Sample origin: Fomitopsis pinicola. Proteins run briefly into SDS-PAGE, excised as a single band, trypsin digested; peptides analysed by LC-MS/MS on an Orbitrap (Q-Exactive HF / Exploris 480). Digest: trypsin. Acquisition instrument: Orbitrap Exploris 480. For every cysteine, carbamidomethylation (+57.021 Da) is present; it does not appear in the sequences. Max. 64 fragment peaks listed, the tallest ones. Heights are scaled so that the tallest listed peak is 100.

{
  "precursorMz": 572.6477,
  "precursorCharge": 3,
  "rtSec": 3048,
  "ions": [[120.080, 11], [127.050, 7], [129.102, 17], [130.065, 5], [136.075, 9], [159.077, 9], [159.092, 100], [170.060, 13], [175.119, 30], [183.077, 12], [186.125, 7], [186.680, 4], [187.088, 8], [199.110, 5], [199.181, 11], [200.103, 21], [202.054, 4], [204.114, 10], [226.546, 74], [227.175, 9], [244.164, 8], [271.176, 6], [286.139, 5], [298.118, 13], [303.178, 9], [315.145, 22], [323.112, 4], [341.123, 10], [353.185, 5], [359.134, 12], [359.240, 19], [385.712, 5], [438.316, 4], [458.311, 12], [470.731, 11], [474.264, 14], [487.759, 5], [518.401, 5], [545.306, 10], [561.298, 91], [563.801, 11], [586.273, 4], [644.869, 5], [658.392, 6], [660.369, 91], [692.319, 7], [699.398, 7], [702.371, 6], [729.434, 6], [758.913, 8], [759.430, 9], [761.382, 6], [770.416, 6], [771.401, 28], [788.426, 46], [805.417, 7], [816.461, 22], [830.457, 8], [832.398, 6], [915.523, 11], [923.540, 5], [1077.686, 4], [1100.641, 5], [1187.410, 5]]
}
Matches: {"AQLDSTGKVSALLEQR": "high"}
Modifications: none; Formula: C72H126N22O26; Intensity explained: 19%; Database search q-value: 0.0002
Labelled peaks: 175.119 is y1, 303.178 is y2, 545.306 is y4, 658.392 is y5, 729.434 is y6, 816.461 is y7, 915.523 is y8, 1100.641 is y10, 644.869 is y12(2+), 702.371 is y13(2+), 758.913 is y14(2+), 200.103 is b2, 771.401 is b15(2+), 183.077 is b2-17